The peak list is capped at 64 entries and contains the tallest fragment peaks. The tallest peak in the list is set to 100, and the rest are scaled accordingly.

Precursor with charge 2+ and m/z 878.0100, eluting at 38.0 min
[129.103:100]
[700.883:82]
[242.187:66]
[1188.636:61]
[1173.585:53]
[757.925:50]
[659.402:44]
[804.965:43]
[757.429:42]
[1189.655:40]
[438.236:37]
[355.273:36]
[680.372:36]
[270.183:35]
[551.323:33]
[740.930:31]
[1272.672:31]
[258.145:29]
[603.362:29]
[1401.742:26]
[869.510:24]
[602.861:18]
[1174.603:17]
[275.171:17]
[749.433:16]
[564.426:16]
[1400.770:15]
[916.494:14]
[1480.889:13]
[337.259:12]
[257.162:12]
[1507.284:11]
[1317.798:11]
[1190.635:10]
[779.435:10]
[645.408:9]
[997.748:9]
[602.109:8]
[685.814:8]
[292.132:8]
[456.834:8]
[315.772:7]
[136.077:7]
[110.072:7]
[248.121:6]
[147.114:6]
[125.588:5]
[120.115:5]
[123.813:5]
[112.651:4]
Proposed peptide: LKLKVEQHVELYQK
How sure: 90%
Theoretical neutral mass: 1754.0091 Da | Explained intensity: 73% | From protein: Transforming growth factor beta-1 proprotein (TGFB1, P01137) | Protein positions: 160-173 | Protein's organism: Homo sapiens | Stretches of unproven order: L1-K2, E6-Q7
Assignments: imm. H at 110.072 | y1-H2O at 129.103 | imm. Y at 136.077 | y1 at 147.114 | b2 at 242.187 | y2-H2O at 257.162 | y2-NH3 at 258.145 | y2 at 275.171 | int. YQ at 292.132 | b3-H2O at 337.259 | b3 at 355.273 | y3 at 438.236 | y4 at 551.323 | b5-H2O at 564.426 | b10^2 at 602.861 | b11^2 at 659.402 | y5 at 680.372 | y11^2 at 700.883 | b12^2 at 740.930 | y12^2 at 757.429 | y12^2 isotope at 757.925 | y6 at 779.435 | b13^2 at 804.965 | precursor-NH3^2 at 869.510 | y7 at 916.494 | y9 at 1173.585 | y10 at 1272.672 | b11 at 1317.798 | y11 at 1400.770

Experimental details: Sample source (organism): Homo sapiens. Digested with trypsin. Acquired with HCD fragmentation.